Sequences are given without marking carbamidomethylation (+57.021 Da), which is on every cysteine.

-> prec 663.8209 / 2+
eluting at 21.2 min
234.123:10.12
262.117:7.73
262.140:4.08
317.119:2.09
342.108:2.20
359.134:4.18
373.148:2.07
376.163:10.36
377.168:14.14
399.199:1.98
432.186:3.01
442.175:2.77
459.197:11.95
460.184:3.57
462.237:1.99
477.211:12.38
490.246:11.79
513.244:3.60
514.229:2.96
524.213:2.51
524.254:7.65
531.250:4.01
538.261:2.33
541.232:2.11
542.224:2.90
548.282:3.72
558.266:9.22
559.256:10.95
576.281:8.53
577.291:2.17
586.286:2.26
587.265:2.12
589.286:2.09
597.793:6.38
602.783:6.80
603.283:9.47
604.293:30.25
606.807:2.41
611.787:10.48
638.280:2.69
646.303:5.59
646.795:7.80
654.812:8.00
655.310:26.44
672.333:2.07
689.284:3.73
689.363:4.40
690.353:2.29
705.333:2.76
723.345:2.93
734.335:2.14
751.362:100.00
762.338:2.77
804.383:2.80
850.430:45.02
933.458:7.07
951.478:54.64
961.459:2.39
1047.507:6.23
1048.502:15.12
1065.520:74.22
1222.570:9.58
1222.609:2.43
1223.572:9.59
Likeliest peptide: NFNTVFNIDDK (prob. 0.99)
Mods: none | Monoisotopic mass: 1325.6252 Da | Mass error: +1.6 ppm | Matched intensity: 69% | Backbone bonds with an ion: 9 of 10 | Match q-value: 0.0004 | Source protein: Peptidase A1 domain-containing protein (DAPK24_035400, A0AAV5R6P0) | Taxon: Pichia kluyveri | Observed mass: 1325.627 Da | Residues whose order the peaks leave open: D10-K11
Matched peaks: [(234.12, "a2"), (262.12, "b2"), (262.14, "y2"), (359.13, "b3-NH3"), (376.16, "b3"), (377.17, "y3"), (459.20, "b4-H2O"), (460.18, "b4-NH3"), (462.24, "internal FNTV"), (477.21, "b4"), (490.25, "y4"), (524.25, "y9-H2O 2+"), (548.28, "a5"), (558.27, "b5-H2O"), (559.26, "b5-NH3"), (576.28, "b5"), (586.29, "y5-H2O"), (587.27, "y5-NH3"), (597.79, "y10-H2O 2+"), (604.29, "y5"), (606.81, "y10 2+"), (654.81, "precursor-H2O 2+"), (655.31, "precursor-NH3 2+"), (705.33, "b6-H2O"), (723.35, "b6"), (734.34, "y6-NH3"), (751.36, "y6"), (850.43, "y7"), (933.46, "b8-NH3"), (951.48, "y8"), (1047.51, "b9-H2O"), (1048.50, "y9-NH3")]

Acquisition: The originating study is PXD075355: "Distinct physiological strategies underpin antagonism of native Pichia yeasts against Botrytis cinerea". Organisms in this study: Pichia kudriavzevii and Pichia kluyveri. Conditions of this sample: material: cells from culture; treatment: mono-culture. The digesting enzyme was trypsin. Instrument = timsTOF Pro.